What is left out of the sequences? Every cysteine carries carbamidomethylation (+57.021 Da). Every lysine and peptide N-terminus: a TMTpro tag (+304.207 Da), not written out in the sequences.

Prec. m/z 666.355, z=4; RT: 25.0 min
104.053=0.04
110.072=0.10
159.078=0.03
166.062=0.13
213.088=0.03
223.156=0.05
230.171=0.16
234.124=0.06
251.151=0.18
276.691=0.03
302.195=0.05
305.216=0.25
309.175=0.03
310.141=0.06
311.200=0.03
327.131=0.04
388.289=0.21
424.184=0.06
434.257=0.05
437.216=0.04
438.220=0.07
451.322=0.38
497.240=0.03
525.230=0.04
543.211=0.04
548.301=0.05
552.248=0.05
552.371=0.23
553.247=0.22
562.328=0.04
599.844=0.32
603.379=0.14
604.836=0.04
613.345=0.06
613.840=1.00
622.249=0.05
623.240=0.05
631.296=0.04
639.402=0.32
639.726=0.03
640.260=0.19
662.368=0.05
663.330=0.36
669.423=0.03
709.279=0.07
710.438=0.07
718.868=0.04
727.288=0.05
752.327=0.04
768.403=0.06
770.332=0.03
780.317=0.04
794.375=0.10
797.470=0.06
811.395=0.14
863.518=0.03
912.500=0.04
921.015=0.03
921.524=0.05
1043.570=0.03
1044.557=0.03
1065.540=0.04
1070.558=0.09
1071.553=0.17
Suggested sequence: ENDMKPPDNTDSASTK (99%)
Mods: only the fixed ones | Formula: C93[13C]21H187N23[15N]6O40S | Calculated monoisotopic mass: 2661.3737 Da | Explained intensity: 55% | Organism: Mus musculus | Precursor neutral mass: 2661.391 Da | Order not fixed by the main ion series: P7-D8, N9-T10
Marked peaks:
104.053=0.04 (imm(M))
110.072=0.10 (unknown)
159.078=0.03 (internal-SA)
166.062=0.13 (unknown)
213.088=0.03 (internal-PD)
223.156=0.05 (unknown)
230.171=0.16 (unknown)
234.124=0.06 (unknown)
251.151=0.18 (unknown)
276.691=0.03 (y(2)^2+)
302.195=0.05 (unknown)
305.216=0.25 (intact tag)
309.175=0.03 (unknown)
310.141=0.06 (internal-PPD)
311.200=0.03 (y(3)-H2O^2+)
327.131=0.04 (internal-PDN)
388.289=0.21 (unknown)
424.184=0.06 (internal-PPDN)
434.257=0.05 (b(1))
437.216=0.04 (unknown)
438.220=0.07 (unknown)
451.322=0.38 (y(1))
497.240=0.03 (unknown)
525.230=0.04 (internal-PPDNT)
543.211=0.04 (internal-PDNTD)
548.301=0.05 (b(2))
552.248=0.05 (unknown)
552.371=0.23 (y(2))
553.247=0.22 (unknown)
562.328=0.04 (unknown)
599.844=0.32 (unknown)
603.379=0.14 (unknown)
604.836=0.04 (b(5)-H2O^2+)
613.345=0.06 (unknown)
613.840=1.00 (b(5)^2+)
622.249=0.05 (unknown)
623.240=0.05 (unknown)
631.296=0.04 (unknown)
639.402=0.32 (y(3))
639.726=0.03 (unknown)
640.260=0.19 (internal-PPDNTD)
662.368=0.05 (b(6)^2+)
663.330=0.36 (b(3))
669.423=0.03 (unknown)
709.279=0.07 (unknown)
710.438=0.07 (y(4))
718.868=0.04 (y(11)^2+)
727.288=0.05 (unknown)
752.327=0.04 (unknown)
768.403=0.06 (b(8)^2+)
770.332=0.03 (unknown)
780.317=0.04 (unknown)
794.375=0.10 (b(4))
797.470=0.06 (y(5))
811.395=0.14 (unknown)
863.518=0.03 (unknown)
912.500=0.04 (y(6))
921.015=0.03 (unknown)
921.524=0.05 (unknown)
1043.570=0.03 (unknown)
1044.557=0.03 (unknown)
1065.540=0.04 (unknown)
1070.558=0.09 (unknown)
1071.553=0.17 (unknown)

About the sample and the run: Material from Mus musculus was analysed. Experimental condition: material: medial prefrontal cortex. The peptides come from proteins digested with trypsin. Acquired on Orbitrap Fusion Lumos.